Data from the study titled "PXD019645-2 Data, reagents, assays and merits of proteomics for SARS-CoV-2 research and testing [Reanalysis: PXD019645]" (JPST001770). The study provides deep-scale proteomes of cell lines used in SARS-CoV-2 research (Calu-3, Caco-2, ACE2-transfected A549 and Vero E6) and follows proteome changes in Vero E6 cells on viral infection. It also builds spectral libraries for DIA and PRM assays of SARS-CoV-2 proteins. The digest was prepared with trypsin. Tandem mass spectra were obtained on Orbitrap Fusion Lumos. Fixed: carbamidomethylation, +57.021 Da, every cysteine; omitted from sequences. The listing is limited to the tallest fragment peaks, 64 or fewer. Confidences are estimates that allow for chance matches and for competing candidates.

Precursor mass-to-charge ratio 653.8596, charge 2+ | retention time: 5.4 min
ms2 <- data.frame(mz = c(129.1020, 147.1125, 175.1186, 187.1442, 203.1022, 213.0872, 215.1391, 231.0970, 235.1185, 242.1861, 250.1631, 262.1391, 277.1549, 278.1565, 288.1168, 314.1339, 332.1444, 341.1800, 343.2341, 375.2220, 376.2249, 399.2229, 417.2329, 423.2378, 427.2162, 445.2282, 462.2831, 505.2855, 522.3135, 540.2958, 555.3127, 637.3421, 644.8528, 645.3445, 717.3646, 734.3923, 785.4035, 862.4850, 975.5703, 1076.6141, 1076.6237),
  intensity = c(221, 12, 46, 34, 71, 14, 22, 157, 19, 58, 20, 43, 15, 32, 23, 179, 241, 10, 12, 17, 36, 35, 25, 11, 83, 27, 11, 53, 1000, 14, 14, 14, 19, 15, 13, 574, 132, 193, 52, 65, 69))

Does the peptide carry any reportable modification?
Modifications to report: none.

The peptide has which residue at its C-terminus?
Residue: arginine (R).

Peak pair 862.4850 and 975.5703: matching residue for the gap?
With a residue mass of 113.0841, leucine or isoleucine (L/I) matches the gap of 113.0853.

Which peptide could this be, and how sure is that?
TETLKPDPHLR
Est. probability: 0.99

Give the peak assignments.
522.3135 y4
734.3923 y6
332.1444 b3
862.4850 y7
314.1339 b3-H2O
231.0970 b2
785.4035 b7
427.2162 b4-H2O
203.1022 a2
1076.6237 y9
242.1861 internal-LK
505.2855 y4-NH3
975.5703 y8
175.1186 y1
187.1442 internal-TL-CO
278.1565 b5-H2O++
445.2282 b4
417.2329 a4
215.1391 internal-TL
235.1185 internal-PH
644.8528 prec-H2O++
645.3445 prec-NH3++
637.3421 y5
213.0872 b2-H2O
555.3127 b5-H2O
717.3646 y6-NH3
343.2341 internal-TLK
423.2378 y7-NH3++
341.1800 internal-KPD

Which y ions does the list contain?
y1, y4, y5, y6, y7, y8 and y9.

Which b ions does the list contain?
b2, b3, b4 and b7.

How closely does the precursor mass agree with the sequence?
m/z (calc) = 653.8593; error = +0.4 ppm.